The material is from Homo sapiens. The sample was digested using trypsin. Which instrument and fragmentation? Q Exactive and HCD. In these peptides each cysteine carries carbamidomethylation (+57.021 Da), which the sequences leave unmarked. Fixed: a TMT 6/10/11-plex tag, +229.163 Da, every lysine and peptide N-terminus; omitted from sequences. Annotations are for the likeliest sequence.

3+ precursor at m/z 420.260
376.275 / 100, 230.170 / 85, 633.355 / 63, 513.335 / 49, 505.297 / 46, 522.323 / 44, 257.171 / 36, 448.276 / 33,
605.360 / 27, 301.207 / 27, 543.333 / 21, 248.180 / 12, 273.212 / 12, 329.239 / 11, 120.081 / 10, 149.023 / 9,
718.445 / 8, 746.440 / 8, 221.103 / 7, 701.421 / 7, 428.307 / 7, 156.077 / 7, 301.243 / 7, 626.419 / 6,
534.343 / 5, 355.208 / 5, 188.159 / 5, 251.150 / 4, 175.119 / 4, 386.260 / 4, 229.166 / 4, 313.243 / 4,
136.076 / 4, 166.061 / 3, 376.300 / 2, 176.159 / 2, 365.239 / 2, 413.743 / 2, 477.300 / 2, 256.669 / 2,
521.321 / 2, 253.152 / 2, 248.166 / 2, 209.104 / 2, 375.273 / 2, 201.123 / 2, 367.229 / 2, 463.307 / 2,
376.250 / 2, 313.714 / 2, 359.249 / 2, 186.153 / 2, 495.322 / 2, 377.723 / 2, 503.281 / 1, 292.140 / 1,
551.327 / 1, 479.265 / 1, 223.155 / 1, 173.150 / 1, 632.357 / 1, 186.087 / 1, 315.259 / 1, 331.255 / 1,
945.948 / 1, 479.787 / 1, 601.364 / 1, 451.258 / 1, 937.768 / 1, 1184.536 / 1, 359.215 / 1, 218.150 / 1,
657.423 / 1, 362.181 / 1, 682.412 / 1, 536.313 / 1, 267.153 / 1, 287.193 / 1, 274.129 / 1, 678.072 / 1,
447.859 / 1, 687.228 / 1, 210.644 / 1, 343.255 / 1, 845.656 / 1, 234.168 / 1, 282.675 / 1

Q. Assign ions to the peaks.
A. y1 +K 376.28; y2 +H 513.34; y2++ 257.17; y3 +L 626.42; y3++ 313.71; y6++ +FGQ 479.79; b1 +A 301.21; b2 +F 448.28; b3 +G 505.30; b4 +Q 633.36; b5 +L 746.44; y1-NH3 359.25; y2-H2O 495.32; a1 273.21; a3 477.30; a4 605.36; a5 718.45; int(GQ) 186.09; int(LH-CO) 223.16; int(LH) 251.15; Imm-F 120.08; tag ion 230.17

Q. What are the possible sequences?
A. AFGQLHK
Estimated confidence: 98%

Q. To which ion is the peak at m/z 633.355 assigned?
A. The m/z 633.355 peak is b4, meaning the first 4 residues (AFGQ), charge 1+.

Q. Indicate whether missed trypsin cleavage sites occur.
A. None were missed.

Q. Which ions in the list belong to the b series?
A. b1, b2, b3, b4 and b5.